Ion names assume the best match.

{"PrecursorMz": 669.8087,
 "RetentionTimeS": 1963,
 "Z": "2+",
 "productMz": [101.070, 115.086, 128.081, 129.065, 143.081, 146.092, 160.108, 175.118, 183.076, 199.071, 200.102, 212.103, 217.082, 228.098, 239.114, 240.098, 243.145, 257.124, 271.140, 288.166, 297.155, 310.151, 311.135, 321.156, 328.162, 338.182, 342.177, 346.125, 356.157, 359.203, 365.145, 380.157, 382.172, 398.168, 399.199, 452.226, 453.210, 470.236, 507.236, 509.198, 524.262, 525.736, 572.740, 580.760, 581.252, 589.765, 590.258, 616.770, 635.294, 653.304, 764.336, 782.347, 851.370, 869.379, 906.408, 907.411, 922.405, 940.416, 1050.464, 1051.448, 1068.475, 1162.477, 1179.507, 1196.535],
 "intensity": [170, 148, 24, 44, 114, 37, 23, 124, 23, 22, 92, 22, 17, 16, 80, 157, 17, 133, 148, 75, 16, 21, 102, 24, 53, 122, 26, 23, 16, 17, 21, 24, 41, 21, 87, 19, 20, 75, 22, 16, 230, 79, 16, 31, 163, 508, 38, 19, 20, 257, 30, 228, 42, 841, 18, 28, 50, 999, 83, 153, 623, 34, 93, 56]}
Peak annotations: y7 (940.42), y6 (869.38), y8 (1068.48), y9-H2O^2+ (589.77), y4 (653.30), y3 (524.26), y5 (782.35), imm. Q (101.07), y8-NH3 (1051.45), b3 (271.14), a2 (115.09), internal QQ (257.12), y1 (175.12), y2 (338.18), b2 (143.08), y9-NH3 (1179.51), internal AQ (200.10), b4 (399.20), y8-H2O (1050.46), y8-H2O^2+ (525.74), b5 (470.24), y9 (1196.54), internal AQQ (328.16), y7-H2O (922.41), y6-H2O (851.37), b4-NH3 (382.17), y9-NH3^2+ (590.26), y5-H2O (764.34), y2-NH3 (321.16), internal SEE (346.13), internal SE-H2O (199.07), y3-NH3 (507.24), b5-NH3 (453.21), y4-H2O (635.29), b5-H2O (452.23), internal SE (217.08), a3 (243.15)
Top hit: AAQQASEEWYR
Estimated confidence: 0.99
Other possibilities: none
PTMs: none
Calculated mass: 1337.6000 Da
Mass error: +2.1 ppm
Explained intensity: 84%
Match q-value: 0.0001
Protein match: Membrane-associated protein VIPP1, chloroplastic (VIPP1, Q03943)
Residues: 123-133
Species: Pisum sativum
Neutral mass: 1337.603 Da
Order not shown by the fragments: none

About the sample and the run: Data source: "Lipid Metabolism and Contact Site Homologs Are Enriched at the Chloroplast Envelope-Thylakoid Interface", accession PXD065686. The analysed material came from Lathyrus oleraceus. Conditions of this sample: material: chloroplast membrane fraction; extract: sucrose gradient membrane fraction, in-gel tryptic digest. The peptides come from proteins digested with trypsin. The mass spectrometer was Orbitrap Eclipse.